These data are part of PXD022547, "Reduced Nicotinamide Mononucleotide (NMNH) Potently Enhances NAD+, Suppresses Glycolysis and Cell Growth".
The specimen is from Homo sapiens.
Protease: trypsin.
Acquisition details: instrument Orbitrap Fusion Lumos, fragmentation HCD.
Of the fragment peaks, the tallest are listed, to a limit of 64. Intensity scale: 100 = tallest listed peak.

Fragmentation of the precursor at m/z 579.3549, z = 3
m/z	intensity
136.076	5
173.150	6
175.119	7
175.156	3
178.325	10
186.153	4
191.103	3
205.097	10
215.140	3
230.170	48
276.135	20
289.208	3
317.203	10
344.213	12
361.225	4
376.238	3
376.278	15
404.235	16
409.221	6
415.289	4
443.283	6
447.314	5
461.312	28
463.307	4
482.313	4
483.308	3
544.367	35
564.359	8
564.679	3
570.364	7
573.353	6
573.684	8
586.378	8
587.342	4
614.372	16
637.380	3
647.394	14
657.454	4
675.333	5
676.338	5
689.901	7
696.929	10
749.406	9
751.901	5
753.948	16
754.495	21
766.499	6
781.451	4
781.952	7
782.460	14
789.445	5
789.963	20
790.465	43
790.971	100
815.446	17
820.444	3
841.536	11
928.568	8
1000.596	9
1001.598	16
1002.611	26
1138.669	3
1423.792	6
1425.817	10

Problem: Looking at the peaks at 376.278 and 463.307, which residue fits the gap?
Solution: Measured gap 87.029 versus residue mass 87.032: a match to serine (S).

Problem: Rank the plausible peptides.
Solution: (tmt)-NVGSLDK(tmt)TSK(tmt) (very high)

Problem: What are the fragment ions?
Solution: y(1) (376.278); y(2) (463.307); y(3) (564.359); y(4)^2+ (461.312); y(8)^2+ (647.394); y(9)^2+ (696.929); b(1) (344.213); b(2) (443.283); b(4) (587.342); b(6) (815.446); b(8)^2+ (637.380); a(2) (415.289); precursor-18^3+ (573.353); precursor-17^3+ (573.684); cleaved tag (230.170)

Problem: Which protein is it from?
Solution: Iron-sulfur cluster assembly enzyme ISCU (ISCU, Q9H1K1), residues 48 to 57.